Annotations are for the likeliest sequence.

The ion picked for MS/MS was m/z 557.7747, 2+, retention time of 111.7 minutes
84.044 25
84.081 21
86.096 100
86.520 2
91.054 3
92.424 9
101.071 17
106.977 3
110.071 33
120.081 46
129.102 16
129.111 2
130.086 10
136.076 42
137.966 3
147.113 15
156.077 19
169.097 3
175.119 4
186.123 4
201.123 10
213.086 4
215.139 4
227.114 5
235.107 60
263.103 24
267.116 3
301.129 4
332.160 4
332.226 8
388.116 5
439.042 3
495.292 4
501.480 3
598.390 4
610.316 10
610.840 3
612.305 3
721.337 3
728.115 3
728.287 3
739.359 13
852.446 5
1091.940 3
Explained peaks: immonium E-H2O = 84.04, immonium K-NH3 = 84.08, immonium L/I = 86.10, immonium F = 120.08, y1-H2O = 129.10, y1-NH3 = 130.09, immonium Y = 136.08, y1 = 147.11, a2 = 235.11, b2 = 263.10, y2 = 332.23, y3 = 495.29, y4 = 610.32, y5 = 739.36, y6 = 852.45
Leading candidate: DFLEDYK[Carbamidomethyl]K
P(correct): 0.90
Mods: carbamidomethylation on K7 | Theoretical neutral mass: 1113.5342 Da | Error: +0.5 ppm | Intensity explained: 70% | Bonds covered: 6 of 7 | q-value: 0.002 | Protein: Aconitate hydratase B (acnB, P56418) | Location: 3-10

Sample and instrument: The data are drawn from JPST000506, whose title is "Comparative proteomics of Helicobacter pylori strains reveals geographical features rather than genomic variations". Proteolysis was carried out with trypsin.